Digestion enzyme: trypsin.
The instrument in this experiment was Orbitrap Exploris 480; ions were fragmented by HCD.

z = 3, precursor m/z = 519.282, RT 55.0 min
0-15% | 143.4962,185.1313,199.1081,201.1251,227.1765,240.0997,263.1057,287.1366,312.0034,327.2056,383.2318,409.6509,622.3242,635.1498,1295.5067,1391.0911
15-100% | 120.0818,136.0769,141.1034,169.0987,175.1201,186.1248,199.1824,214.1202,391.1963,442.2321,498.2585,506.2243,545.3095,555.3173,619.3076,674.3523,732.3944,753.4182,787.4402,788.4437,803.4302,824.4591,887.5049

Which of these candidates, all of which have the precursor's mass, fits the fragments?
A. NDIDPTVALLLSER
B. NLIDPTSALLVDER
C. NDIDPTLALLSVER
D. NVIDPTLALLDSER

Which one? D, NVIDPTLALLDSER.

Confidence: confident, 99%
Assigned peaks: 506.2243 -> y(4), 619.3076 -> y(5), 186.1248 -> a(2), 732.3944 -> y(6), 803.4302 -> y(7), 391.1963 -> y(3), 175.1201 -> y(1), 199.1824 -> int. LL-CO, 442.2321 -> b(4), 214.1202 -> b(2), 824.4591 -> b(8), 753.4182 -> b(7), 327.2056 -> b(3), 383.2318 -> int. PTLA, 185.1313 -> int. LA, 622.3242 -> b(6)-H2O, 287.1366 -> y(2)-NH3, 227.1765 -> int. LL, 199.1081 -> int. PT